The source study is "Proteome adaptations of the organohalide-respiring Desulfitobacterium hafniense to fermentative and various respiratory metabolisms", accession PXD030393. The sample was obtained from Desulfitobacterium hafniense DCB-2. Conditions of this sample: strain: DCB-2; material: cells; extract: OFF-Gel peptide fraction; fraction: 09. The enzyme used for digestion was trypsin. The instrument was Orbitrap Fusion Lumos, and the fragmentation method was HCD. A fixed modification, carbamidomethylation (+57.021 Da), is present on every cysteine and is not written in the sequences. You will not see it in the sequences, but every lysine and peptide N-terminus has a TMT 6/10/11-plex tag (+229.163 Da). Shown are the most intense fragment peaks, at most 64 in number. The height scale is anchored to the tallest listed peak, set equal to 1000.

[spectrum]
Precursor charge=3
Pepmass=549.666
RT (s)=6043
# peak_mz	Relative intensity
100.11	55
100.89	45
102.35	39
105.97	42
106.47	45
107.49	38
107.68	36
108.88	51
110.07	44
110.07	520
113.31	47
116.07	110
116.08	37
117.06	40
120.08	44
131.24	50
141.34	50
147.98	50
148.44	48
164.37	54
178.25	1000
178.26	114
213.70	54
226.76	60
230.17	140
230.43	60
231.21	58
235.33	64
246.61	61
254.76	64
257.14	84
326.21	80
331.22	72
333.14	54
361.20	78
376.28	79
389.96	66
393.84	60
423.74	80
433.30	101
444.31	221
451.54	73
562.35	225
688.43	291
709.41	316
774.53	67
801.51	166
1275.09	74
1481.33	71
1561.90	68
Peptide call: TLPFLHFEGK
P(correct): 0.99
Chemical formula: C74[13C]8H125N15[15N]2O18
Monoisotopic mass: 1645.9598 Da
Explained intensity: 41%
From protein: CO dehydrogenase/acetyl-CoA synthase delta subunit, TIM barrel (Dhaf_2793, B8FX98)
Organism: Desulfitobacterium hafniense
Neutral mass: 1645.976 Da
Order not fixed by the main ion series: P3-F4
Ion assignments: imm(H) (110.07) | imm(F) (120.08) | whole tag (230.17) | b1 (331.22) | y1 (376.28) | y5²⁺ (423.74) | y2 (433.30) | b2 (444.31) | y3 (562.35) | b4 (688.43) | y4 (709.41) | b5 (801.51)